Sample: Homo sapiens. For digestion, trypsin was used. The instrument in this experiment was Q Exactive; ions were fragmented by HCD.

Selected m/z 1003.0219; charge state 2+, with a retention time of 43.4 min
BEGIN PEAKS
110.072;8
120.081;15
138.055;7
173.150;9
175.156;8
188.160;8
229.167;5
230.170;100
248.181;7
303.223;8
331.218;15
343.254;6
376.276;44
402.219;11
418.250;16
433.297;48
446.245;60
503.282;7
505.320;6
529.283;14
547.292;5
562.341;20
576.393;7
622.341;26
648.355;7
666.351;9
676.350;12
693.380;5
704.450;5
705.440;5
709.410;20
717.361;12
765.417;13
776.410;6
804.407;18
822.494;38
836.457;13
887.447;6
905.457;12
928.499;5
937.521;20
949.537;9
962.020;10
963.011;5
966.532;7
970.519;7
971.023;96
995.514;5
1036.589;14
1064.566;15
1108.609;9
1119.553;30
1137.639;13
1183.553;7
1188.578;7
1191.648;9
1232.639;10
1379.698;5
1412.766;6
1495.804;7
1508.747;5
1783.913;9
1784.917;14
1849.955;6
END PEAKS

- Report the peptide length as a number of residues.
  It has 13 residues.

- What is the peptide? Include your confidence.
  [+229.1629]-TDM[+15.9949]FQTVDLFEGK[+229.1629] 0.99

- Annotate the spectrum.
  376.276 (y1), 433.297 (y2), 562.341 (y3), 709.410 (y4), 822.494 (y5), 937.521 (y6), 1036.589 (y7), 1137.639 (y8), 1412.766 (y10), 331.218 (b1), 446.245 (b2), 1183.553 (b8), 1495.804 (y11-CH4SO), 529.283 (b3-CH4SO), 676.350 (b4-CH4SO), 804.407 (b5-CH4SO), 905.457 (b6-CH4SO), 1119.553 (b8-CH4SO), 1232.639 (b9-CH4SO), 1379.698 (b10-CH4SO), 1508.747 (b11-CH4SO), 303.223 (a1), 418.250 (a2), 971.023 (parent-CH4SO^2), 120.081 (F immonium), 230.170 (intact tag)

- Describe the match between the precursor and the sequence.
  Referenced to the computed m/z of 1003.0213, the error is +0.6 ppm.

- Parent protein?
  Transgelin (TAGLN, Q01995), residues 109 to 121.

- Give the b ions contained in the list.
  b1, b2 and b8.